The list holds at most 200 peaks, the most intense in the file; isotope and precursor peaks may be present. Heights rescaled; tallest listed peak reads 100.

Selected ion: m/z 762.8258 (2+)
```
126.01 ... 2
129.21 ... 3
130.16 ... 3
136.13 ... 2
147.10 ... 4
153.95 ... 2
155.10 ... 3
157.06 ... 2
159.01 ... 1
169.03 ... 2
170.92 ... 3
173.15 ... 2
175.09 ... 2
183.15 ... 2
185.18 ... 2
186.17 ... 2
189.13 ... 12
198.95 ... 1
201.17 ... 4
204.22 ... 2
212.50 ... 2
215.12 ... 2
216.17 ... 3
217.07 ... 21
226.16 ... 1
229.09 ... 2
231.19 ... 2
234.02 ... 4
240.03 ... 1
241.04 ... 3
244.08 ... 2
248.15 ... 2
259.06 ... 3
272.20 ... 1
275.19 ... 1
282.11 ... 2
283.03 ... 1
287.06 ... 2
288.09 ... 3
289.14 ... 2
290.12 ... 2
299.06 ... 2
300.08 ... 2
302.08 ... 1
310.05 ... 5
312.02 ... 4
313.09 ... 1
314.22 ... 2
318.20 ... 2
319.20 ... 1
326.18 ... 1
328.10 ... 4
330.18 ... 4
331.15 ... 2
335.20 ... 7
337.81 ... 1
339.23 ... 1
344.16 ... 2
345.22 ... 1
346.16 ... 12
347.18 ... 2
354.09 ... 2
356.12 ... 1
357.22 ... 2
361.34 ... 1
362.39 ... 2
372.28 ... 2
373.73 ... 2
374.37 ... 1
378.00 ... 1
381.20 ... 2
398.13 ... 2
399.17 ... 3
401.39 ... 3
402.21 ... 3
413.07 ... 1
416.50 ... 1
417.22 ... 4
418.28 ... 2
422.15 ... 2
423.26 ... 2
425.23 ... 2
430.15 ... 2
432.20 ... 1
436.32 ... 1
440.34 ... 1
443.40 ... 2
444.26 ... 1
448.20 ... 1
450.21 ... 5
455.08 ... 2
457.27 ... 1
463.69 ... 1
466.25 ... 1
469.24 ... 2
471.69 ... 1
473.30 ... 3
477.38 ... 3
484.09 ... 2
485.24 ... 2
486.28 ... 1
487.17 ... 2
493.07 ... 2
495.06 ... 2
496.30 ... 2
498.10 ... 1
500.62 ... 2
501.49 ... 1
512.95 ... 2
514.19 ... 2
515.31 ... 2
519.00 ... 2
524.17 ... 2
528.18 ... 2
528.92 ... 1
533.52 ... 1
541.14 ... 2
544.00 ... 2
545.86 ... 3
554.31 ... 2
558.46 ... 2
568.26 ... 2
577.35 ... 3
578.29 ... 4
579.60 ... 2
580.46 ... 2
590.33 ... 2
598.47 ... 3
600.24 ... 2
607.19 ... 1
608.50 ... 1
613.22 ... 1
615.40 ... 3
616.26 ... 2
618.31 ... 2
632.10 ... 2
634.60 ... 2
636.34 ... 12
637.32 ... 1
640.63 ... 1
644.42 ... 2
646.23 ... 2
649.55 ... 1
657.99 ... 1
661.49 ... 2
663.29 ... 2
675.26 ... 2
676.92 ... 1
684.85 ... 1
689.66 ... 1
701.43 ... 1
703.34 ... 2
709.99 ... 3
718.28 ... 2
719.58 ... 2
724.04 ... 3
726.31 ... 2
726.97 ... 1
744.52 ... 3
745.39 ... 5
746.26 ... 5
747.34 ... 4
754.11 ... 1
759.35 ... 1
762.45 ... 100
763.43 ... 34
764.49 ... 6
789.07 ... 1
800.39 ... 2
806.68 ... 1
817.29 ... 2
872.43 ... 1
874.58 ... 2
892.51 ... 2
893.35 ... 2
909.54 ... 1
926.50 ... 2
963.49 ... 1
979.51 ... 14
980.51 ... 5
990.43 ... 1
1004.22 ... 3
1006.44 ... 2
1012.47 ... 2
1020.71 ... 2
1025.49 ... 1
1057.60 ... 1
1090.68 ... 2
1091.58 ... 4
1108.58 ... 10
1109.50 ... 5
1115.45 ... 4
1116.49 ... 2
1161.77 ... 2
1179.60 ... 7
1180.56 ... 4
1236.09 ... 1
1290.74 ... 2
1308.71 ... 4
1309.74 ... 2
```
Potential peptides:
1. SEEAESQQWDTSK [near certain]
PTMs: none; Formula: C62H93N17O28; Monoisotopic mass: 1523.6376 Da; Precursor error: -0.4 ppm; Share of listed intensity explained: 25%; Bonds covered: 9 of 12; Protein: Spectrin beta chain, non-erythrocytic 1 (Sptbn1, Q62261); Organism: Mus musculus; Precursor neutral mass: 1523.637 Da
Matched peaks: 217.07 (b2); 979.51 (y8); 346.16 (b3); 189.13 (a2); 636.34 (y5); 1108.58 (y9); 1179.60 (y10); 335.20 (y3); 980.51 (y8 iso1); 450.21 (y4); 1109.50 (y9 iso1); 417.22 (b4); 328.10 (b3-18); 147.10 (y1); 1180.56 (y10 iso1); 1308.71 (y11); 399.17 (b4-18); 130.16 (y1-17); 216.17 (y2-18); 618.31 (y5-18); 892.51 (y7); 590.33 (y10^2); 1309.74 (y11 iso1); 418.28 (b4 iso1); 528.18 (b5-18); 637.32 (y5 iso1); 432.20 (y4-18); 872.43 (b8-17)

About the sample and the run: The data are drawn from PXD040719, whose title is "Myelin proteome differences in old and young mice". The sample was prepared from Mus musculus. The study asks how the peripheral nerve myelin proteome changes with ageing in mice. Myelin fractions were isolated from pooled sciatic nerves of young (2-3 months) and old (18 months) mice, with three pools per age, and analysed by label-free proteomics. Sample details: strain: C57BL/6J; material: sciatic nerve myelin fraction (pooled nerves); extract: myelin isolated by sucrose gradient ultracentrifugation. Protease used: trypsin. Peptides were fragmented with HCD and the spectra were recorded on Orbitrap Fusion Lumos. Fragment m/z values are accurate only to about 0.5.